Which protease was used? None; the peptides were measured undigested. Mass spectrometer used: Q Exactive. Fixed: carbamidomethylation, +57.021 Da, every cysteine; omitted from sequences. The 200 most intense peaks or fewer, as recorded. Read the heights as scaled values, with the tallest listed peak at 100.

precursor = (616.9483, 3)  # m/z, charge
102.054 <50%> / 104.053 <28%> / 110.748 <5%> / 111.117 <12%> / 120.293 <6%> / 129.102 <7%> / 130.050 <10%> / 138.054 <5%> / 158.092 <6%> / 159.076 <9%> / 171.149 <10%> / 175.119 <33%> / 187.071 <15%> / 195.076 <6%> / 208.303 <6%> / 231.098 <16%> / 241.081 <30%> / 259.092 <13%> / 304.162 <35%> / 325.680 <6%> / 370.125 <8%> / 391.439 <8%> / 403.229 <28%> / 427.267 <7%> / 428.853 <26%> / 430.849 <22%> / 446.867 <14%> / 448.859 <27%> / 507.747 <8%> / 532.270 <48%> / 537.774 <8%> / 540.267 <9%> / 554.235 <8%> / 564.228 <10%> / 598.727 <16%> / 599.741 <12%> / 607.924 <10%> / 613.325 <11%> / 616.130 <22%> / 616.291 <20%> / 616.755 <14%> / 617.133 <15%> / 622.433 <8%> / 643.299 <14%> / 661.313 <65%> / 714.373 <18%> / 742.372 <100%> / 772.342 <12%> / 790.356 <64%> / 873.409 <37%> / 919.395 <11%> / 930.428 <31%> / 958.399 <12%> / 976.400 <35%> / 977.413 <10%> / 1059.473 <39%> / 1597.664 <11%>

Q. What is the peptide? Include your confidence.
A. VVREEEMGEEEEVER, probability 99%

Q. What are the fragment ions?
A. 742.372 b6, 661.313 y5, 790.356 y6, 102.054 immonium E, 532.270 y4, 1059.473 b9, 873.409 b7, 304.162 y2, 175.119 y1, 930.428 b8, 241.081 EE-H2O internal, 403.229 y3, 104.053 immonium M, 714.373 a6, 231.098 EE-CO internal, 187.071 GE internal, 643.299 y5-H2O, 259.092 EE internal, 958.399 y8-H2O, 772.342 y6-H2O, 919.395 y7, 613.325 b5, 171.149 a2, 159.076 GE-CO internal, 554.235 y9++, 158.092 y1-NH3